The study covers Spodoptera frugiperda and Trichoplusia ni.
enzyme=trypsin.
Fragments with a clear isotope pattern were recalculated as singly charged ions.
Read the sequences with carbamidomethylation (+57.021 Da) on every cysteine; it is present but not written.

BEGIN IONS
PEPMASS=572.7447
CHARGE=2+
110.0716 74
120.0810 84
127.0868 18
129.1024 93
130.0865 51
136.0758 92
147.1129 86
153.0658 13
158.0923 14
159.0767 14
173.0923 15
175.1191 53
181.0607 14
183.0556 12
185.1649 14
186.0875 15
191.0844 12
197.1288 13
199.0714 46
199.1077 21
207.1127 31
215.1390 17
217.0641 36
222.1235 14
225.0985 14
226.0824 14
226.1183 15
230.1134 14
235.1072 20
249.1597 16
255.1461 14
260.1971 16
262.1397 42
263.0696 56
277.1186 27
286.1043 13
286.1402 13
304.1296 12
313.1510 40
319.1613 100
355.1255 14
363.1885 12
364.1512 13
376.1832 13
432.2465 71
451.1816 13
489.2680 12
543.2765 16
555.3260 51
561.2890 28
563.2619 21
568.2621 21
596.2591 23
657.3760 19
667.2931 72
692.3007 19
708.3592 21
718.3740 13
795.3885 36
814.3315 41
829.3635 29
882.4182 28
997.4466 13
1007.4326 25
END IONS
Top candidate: M[+15.9949]DSSFEIGDK
Reliability: 0.99
Theoretical neutral mass: 1143.4754 Da
Explained intensity: 43%
Backbone bonds with an ion: 9 of 9
Residues whose order the peaks leave open: none
Fragment assignments: 147.1129: y1, 262.1397: y2, 319.1613: y3, 432.2465: y4, 561.2890: y5, 708.3592: y6, 795.3885: y7, 882.4182: y8, 997.4466: y9, 263.0696: b2, 129.1024: y1-H2O, 130.0865: y1-NH3, 543.2765: y5-H2O, 199.0714: b2-CH4SO, 286.1043: b3-CH4SO, 286.1402: internal IGD, 364.1512: internal SFE, 451.1816: internal SSFE, 120.0810: imm F